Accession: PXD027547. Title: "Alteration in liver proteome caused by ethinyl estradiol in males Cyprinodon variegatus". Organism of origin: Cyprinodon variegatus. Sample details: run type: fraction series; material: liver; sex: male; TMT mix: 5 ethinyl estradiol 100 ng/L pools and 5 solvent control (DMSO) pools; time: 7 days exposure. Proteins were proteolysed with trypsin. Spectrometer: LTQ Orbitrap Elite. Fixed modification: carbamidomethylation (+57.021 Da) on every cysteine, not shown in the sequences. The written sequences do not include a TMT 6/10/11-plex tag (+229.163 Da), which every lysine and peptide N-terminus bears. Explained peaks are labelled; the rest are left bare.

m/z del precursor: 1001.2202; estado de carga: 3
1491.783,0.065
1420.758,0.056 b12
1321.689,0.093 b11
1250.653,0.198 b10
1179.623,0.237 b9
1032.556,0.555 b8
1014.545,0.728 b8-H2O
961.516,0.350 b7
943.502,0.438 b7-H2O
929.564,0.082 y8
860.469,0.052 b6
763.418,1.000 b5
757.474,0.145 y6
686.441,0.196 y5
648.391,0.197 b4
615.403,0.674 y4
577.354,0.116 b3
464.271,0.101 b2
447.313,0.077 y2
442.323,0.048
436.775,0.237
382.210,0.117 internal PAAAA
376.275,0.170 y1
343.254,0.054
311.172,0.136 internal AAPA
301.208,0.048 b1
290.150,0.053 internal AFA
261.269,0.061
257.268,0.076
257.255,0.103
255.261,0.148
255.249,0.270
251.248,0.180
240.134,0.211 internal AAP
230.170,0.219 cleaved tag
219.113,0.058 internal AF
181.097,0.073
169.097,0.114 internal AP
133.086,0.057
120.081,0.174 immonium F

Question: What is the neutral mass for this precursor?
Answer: The m/z less the proton mass (1.00728), all multiplied by 3, is 3000.639 Da.

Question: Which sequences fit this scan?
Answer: AYLADPTAFAAVAAPAAAAETAAAPAAK
Reliability: 99%

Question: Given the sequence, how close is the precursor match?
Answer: Calculated m/z 1001.2181 implies an error of +2.0 ppm.